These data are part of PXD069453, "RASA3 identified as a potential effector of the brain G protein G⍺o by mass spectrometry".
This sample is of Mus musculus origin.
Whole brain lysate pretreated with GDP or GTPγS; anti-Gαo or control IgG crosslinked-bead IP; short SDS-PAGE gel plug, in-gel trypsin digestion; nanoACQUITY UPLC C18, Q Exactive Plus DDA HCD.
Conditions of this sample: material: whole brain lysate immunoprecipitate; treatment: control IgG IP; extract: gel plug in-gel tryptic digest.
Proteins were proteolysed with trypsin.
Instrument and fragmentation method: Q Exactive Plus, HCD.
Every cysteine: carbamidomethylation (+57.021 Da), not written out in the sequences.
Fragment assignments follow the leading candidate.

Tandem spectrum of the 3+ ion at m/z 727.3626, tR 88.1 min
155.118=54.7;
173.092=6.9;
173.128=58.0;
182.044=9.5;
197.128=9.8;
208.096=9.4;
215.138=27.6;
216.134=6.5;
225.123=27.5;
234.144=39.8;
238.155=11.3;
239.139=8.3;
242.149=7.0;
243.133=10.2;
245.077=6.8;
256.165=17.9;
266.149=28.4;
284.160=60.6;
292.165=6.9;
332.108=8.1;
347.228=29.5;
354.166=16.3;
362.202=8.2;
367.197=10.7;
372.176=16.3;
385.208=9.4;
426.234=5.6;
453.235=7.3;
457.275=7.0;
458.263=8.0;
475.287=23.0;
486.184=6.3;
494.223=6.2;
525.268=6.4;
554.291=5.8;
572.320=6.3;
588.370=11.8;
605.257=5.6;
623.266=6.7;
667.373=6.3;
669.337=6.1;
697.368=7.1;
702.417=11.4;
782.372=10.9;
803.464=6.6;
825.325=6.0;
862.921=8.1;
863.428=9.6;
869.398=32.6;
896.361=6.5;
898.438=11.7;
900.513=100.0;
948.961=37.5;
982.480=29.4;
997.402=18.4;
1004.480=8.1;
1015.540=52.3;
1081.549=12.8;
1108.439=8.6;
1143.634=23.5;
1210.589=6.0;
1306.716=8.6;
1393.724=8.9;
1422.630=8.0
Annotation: int TA at 173.092, y2-H2O at 216.134, y2 at 234.144, int IQ at 242.149, int DE at 245.077, a2 at 256.165, b2-H2O at 266.149, b2 at 284.160, int YK at 292.165, int SDE at 332.108, y3 at 347.228, b3-H2O at 367.197, b3 at 385.208, int PTNI at 426.234, y4-H2O at 457.275, y4-NH3 at 458.263, y4 at 475.287, int SYKD at 494.223, b5-H2O at 525.268, int PTNIQ at 554.291, y10++ at 572.320, y5 at 588.370, int PTNIQL at 667.373, y12++ at 697.368, y6 at 702.417, y7 at 803.464, y15++ at 862.921, y15++ isotope at 863.428, y16++ at 898.438, y8 at 900.513, y17++ at 948.961, y18-NH3++ at 1004.480, y9 at 1015.540, y10 at 1143.634, y12 at 1393.724
Candidates:
1. [Acetyl]-LQTASDESYKDPTNIQLSK: 75%
2. other: 25%
Neutral mass: 2179.066 Da